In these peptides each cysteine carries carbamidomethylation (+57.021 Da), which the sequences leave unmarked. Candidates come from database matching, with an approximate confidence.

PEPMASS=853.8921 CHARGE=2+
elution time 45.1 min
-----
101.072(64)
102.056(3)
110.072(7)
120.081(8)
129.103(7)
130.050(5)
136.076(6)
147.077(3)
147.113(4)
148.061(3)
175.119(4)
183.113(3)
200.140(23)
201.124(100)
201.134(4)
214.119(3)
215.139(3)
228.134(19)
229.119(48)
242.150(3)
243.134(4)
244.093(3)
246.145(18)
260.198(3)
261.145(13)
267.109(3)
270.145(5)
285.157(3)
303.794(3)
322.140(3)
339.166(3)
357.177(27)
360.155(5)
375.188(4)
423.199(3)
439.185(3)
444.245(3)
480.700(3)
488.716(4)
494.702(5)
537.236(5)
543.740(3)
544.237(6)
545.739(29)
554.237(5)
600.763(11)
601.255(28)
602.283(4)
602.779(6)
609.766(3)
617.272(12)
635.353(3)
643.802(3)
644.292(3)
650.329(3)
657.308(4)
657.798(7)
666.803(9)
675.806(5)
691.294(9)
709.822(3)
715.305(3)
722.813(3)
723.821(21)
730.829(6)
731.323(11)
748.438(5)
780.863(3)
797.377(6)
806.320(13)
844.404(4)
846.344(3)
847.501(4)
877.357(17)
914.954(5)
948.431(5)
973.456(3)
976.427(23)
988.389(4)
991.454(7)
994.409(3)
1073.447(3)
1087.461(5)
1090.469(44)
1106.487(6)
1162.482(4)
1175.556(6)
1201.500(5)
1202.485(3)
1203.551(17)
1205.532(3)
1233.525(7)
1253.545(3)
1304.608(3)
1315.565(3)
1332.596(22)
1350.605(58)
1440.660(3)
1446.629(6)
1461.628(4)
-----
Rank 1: DIQPFDGHHDAVNIE 99%
Modifications: none
Calculated monoisotopic mass: 1705.7696 Da
Cleavages seen: 11 of 14
Protein: Uncharacterized protein LOC116292207 (LOC116292207, A0A6P8HHL5)
Location: 290-304
Neutral mass: 1705.770 Da
Residues the ladder does not order: D1-I2, G7-H8, H9-D10
Assigned peaks: {"imm. Q": 101.072, "imm. E": 102.056, "imm. H": 110.072, "imm. F": 120.081, "y1-H2O+": 130.050, "y1+": 148.061, "internal NI-CO": 200.140, "a2+": 201.124, "internal VN": 214.119, "internal NI": 228.134, "b2+": 229.119, "internal IQ": 242.150, "y2-H2O+": 243.134, "y2+": 261.145, "internal AVN": 285.157, "b3-H2O+": 339.166, "b3+": 357.177, "internal PFD": 360.155, "y3+": 375.188, "internal HDAV": 423.199, "internal PFDGH": 554.237, "b11++": 617.272, "b12-H2O++": 657.798, "b12++": 666.803, "y12++": 675.806, "internal PFDGHH": 691.294, "b13-NH3++": 715.305, "b13++": 723.821, "y13-H2O++": 730.829, "y13-NH3++": 731.323, "y7+": 797.377, "y9-H2O+": 973.456, "y9+": 991.454, "y10+": 1106.487, "b10+": 1162.482, "a11+": 1205.532, "b11+": 1233.525, "y11+": 1253.545, "a12+": 1304.608, "b12-NH3+": 1315.565, "b12+": 1332.596, "y12+": 1350.605, "b13+": 1446.629, "y13-NH3+": 1461.628}

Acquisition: Material from Actinia fragacea was analysed. Sample details: extract: SDT buffer protein extract, trypsin digest. Digestion enzyme: trypsin. Instrument = Q Exactive HF; fragmentation = HCD.